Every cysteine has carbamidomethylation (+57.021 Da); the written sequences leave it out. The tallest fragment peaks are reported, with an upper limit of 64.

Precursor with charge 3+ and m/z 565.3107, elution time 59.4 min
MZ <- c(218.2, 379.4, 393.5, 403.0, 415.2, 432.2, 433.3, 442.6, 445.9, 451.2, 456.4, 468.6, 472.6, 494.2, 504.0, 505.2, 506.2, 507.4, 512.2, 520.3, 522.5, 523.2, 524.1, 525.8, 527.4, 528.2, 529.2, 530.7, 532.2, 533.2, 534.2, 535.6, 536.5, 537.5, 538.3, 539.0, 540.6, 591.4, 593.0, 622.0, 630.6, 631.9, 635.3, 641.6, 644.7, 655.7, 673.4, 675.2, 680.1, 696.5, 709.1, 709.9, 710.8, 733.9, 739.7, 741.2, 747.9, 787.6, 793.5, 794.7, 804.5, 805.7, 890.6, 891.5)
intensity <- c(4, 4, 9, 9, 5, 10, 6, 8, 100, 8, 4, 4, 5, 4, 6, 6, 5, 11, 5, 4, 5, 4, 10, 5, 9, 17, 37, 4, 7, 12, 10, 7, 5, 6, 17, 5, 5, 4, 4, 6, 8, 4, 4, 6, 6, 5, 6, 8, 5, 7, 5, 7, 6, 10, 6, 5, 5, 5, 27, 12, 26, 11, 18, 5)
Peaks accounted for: 218.2 (y2 +AK) | 533.2 (y5 +ISD) | 696.5 (y6 +Y) | 793.5 (y7 +P) | 890.6 (y8 +P) | 445.9 (y8^2) | 733.9 (y13^2) | 641.6 (b6) | 804.5 (b7 +Y) | 403.0 (b7^2) | 527.4 (b5 or y9^2) | 805.7 (b7 iso1) | 891.5 (y8 iso1)
Peptide call: VKVTVNYPPYISDAK
Confidence in the match: firm, 99%
Mods: none | Molecular formula: C79H124N18O23 | Error: +0.9 ppm | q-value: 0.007 | Residues whose order the peaks leave open: V1-K2, V3-N6, I11-D13, A14-K15

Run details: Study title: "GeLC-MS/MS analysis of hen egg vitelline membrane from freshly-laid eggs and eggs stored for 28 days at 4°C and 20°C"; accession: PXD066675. Organism: Gallus gallus. Recorded for this sample: strain: Lohmann Tradition laying hens; material: egg vitelline membrane; time: 0 days (freshly laid); treatment: none (freshly laid). Digested with trypsin. The peptides were measured on LTQ Orbitrap Velos. Fragment tolerance: 0.5 m/z.